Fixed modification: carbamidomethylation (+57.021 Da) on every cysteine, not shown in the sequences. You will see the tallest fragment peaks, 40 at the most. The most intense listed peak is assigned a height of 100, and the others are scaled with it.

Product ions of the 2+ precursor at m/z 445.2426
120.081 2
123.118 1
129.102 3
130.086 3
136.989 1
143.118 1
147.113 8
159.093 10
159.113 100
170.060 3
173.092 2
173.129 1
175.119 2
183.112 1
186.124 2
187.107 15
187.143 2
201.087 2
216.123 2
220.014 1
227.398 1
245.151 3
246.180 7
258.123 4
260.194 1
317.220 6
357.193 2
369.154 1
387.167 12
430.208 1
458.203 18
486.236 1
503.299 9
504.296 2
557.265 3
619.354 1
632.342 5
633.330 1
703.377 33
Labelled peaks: 129.102 y1-H2O | 130.086 y1-NH3 | 147.113 y1 | 159.093 imm(W) | 159.113 a2 | 173.092 int. AE-CO | 187.107 b2 | 201.087 int. AE | 246.180 y2 | 258.123 int. WA | 317.220 y3 | 357.193 int. WAV | 369.154 int. AEW-H2O | 387.167 int. AEW | 458.203 int. AEWA | 486.236 int. VAEW | 503.299 y4 | 632.342 y5 | 703.377 y6
First choice: SVAEWAVK
P(correct): 0.99
Mods: none
Calculated monoisotopic mass: 888.4705 Da
Precursor mass error: +0.1 ppm
Share of listed intensity explained: 88%
Bond coverage: 6 of 7
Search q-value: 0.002
From protein: Phosphoenolpyruvate-dependent phosphotransferase system (ptsP, P37177)
Location: 266-273
Protein's organism: Escherichia coli

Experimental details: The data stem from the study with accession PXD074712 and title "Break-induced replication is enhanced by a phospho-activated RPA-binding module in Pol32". Species listed for the study: Escherichia coli and Saccharomyces cerevisiae. Protein cleavage by trypsin. Data were collected with HCD fragmentation on Orbitrap Exploris 480.